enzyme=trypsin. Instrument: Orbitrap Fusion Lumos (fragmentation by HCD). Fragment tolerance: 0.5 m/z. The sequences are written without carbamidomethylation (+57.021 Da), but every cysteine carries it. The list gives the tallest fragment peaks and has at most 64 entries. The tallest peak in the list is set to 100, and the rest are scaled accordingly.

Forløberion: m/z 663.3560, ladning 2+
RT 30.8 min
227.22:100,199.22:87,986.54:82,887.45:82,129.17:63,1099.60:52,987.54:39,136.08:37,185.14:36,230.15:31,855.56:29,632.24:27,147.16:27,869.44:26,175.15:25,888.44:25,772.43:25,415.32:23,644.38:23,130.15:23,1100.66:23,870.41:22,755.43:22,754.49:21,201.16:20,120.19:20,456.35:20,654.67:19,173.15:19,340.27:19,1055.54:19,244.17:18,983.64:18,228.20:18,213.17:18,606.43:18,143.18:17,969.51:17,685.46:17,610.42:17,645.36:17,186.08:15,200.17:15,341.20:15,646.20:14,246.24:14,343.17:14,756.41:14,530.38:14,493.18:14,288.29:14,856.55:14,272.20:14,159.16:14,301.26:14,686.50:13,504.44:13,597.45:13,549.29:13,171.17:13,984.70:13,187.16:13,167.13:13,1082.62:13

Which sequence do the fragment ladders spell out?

At charge 2+, a precursor m/z of 663.3560 gives a neutral mass of 1324.697 Da.

Start at 19.018 (water plus a proton) and follow the y series from the C-terminus:
y1 147.16: +128.14 = K/Q
y2 244.17: +97.01 = P
y3 301.26: +57.09 = G
y4 415.32: +114.06 = N
y5 530.38: +115.06 = D
y6 644.38: +114.00 = N
y7 772.43: +128.05 = K/Q
y8 887.45: +115.02 = D
y9 986.54: +99.09 = V
y10 1099.60: +113.06 = L/I
How far from the last y ion to MH+? 226.10 = a gap that could be E + P, or L/I + L/I

Take a proton (1.007) as the start and read the b series from the N-terminus:
b2 227.22: +226.21 = a gap that could be E + P, or L/I + L/I
b3 340.27: +113.05 = L/I
b? 1082.62: +742.35 = a stretch that the mass alone does not identify
Subtract the last b ion from the whole peptide (MH+, less water): 225.07 = a gap that could be K/Q + P

Combined: (226.21 Da)LVD(K/Q)NDNGP(K/Q). These steps give only the mass of each gap. I and L are not distinguished.

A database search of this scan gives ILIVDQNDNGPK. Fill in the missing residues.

The gap of 226.21 is IL, calculated 226.168.
The peptide's calculated mass is 1324.699 Da.

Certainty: very high, 99%
Annotated peaks:
y1-H2O 129.17
y1 147.16
a2 199.22
b2 227.22
y2 244.17
y3 301.26
b3 340.27
y4 415.32
y5 530.38
y6 644.38
precursor-H2O++ 654.67
y7-NH3 755.43
y7-NH3 13C 756.41
y7 772.43
y8-H2O 869.44
y8 887.45
y8 13C 888.44
y9-NH3 969.51
y9 986.54
y9 13C 987.54
b10 1082.62
y10 1099.60
y10 13C 1100.66